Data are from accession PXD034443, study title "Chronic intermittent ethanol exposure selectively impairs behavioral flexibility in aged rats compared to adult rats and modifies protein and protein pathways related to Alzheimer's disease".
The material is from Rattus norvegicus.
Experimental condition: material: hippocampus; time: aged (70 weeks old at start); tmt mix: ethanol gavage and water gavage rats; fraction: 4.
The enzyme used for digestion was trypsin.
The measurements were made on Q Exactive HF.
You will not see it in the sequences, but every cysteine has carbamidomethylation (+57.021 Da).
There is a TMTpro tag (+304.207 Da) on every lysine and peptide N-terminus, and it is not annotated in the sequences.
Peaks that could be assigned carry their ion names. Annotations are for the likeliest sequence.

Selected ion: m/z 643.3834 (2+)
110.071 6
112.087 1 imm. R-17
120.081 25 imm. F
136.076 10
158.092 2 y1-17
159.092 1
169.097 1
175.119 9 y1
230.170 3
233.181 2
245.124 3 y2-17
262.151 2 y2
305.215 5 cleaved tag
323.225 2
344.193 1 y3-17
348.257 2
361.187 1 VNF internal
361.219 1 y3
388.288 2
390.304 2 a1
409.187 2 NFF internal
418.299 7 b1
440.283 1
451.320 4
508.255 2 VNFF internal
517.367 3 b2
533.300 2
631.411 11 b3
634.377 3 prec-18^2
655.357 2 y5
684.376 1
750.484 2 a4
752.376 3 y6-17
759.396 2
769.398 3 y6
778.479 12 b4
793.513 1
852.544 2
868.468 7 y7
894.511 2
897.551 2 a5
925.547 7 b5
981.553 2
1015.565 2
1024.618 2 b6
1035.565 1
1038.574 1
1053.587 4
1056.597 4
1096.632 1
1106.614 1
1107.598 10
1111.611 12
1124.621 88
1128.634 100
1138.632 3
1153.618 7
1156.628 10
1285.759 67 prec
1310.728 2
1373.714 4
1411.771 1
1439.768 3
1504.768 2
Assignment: LVNFFVSR [very strong]
Modified residues: only the fixed ones; Molecular formula: C55[13C]7H97N13[15N]2O14; Error: +0.6 ppm; Explained intensity: 38%; Bonds covered: 7 of 7; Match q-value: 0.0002; Measured neutral mass: 1284.752 Da; Order not fixed by the main ion series: none